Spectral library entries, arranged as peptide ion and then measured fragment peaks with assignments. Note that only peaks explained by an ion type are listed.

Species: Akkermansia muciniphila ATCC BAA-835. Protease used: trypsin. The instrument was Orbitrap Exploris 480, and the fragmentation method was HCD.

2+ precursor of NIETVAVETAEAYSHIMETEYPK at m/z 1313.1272
200.14, 53 a2
226.15, 17 y2-H2O
228.13, 61 b2
244.17, 84 y2
357.18, 44 b3
407.23, 35 y3
440.21, 84 b4-H2O
458.22, 67 b4
539.28, 100 b5-H2O
557.29, 29 b5
610.32, 42 b6-H2O
611.31, 37 b6-NH3
628.33, 82 b6
637.32, 25 y5
709.39, 30 b7-H2O
727.40, 32 b7
766.36, 18 y6
897.40, 37 y7
1010.50, 30 y8
1034.98, 16 y18++
1035.48, 25 y18++ M+1
1147.54, 27 y9
1234.58, 41 y10
1397.64, 34 y11
1468.68, 38 y12
1668.77, 29 y14
1769.81, 33 y15
1898.85, 31 y16
1899.85, 42 y16 M+1
2068.97, 16 y18
2069.96, 26 y18 M+1
Certainty: 99%